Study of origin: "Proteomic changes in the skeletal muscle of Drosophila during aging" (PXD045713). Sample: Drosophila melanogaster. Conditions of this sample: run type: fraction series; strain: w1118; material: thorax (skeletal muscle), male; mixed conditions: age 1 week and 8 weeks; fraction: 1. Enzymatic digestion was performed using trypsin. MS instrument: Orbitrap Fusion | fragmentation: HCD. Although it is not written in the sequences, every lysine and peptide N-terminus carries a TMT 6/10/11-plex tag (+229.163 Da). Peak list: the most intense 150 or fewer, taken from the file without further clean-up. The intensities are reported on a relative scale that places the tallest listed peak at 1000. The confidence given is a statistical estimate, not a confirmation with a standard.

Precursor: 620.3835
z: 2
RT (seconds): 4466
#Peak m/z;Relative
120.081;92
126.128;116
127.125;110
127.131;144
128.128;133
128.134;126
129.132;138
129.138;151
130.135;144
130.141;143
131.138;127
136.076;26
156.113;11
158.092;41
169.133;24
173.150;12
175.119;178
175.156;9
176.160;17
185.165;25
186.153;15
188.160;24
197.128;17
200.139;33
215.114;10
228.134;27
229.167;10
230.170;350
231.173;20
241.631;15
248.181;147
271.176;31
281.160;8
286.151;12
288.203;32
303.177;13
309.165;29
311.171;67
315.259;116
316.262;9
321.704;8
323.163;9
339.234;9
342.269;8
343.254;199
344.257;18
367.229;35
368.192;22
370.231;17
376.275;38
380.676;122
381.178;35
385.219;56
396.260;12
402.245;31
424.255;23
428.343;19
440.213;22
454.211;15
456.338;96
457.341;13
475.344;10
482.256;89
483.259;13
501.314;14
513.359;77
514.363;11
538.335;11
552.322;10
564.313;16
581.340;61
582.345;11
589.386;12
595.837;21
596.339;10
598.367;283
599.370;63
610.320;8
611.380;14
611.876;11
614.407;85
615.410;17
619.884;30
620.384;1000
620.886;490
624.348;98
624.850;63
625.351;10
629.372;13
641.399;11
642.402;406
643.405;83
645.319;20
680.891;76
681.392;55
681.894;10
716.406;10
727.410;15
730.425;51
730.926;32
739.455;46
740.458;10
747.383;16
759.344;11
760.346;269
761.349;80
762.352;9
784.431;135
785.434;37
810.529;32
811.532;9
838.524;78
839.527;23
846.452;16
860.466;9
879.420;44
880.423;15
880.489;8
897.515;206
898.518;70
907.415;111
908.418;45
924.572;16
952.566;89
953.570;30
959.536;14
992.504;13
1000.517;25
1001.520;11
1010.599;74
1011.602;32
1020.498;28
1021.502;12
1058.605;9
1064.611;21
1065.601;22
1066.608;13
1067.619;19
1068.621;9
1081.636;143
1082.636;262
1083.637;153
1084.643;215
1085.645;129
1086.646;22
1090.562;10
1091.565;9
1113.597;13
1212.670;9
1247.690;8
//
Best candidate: LLGEPVNLR, confident, 99%
Formula: C53[13C]4H99N14[15N]O15
Share of listed intensity explained: 65%
Cleavages seen: 8 of 8
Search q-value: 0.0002
Annotated peaks: 126.128 (reporter) | 127.125 (reporter) | 127.131 (reporter) | 128.128 (reporter) | 128.134 (reporter) | 129.132 (reporter) | 129.138 (reporter) | 130.135 (reporter) | 130.141 (reporter) | 131.138 (reporter) | 158.092 (y1-NH3) | 169.133 (int(PV-CO)) | 175.119 (y1) | 197.128 (int(PV)) | 200.139 (int(NL-CO)) | 228.134 (int(NL)) | 230.170 (cleaved tag) | 231.173 (cleaved tag isotope) | 271.176 (y2-NH3) | 288.203 (y2) | 311.171 (int(PVN)) | 315.259 (a1) | 316.262 (a1 isotope) | 343.254 (b1) | 344.257 (b1 isotope) | 385.219 (y3-NH3) | 402.245 (y3) | 424.255 (int(PVNL)) | 428.343 (a2) | 440.213 (int(EPVN)) | 456.338 (b2) | 457.341 (b2 isotope) | 501.314 (y4) | 513.359 (b3) | 514.363 (b3 isotope) | 581.340 (y5-NH3) | 582.345 (y5-NH3 isotope) | 598.367 (y5) | 599.370 (y5 isotope) | 611.380 (prec-H2O 2+) | 611.876 (prec-H2O 2+ isotope) | 614.407 (a4) | 615.410 (a4 isotope) | 620.384 (prec 2+) | 620.886 (prec 2+ isotope) | 642.402 (b4) | 643.405 (b4 isotope) | 727.410 (y6) | 739.455 (b5) | 740.458 (b5 isotope) | 784.431 (y7) | 785.434 (y7 isotope) | 810.529 (a6) | 811.532 (a6 isotope) | 838.524 (b6) | 839.527 (b6 isotope) | 880.489 (y8-NH3) | 897.515 (y8) | 898.518 (y8 isotope) | 924.572 (a7) | 952.566 (b7) | 953.570 (b7 isotope)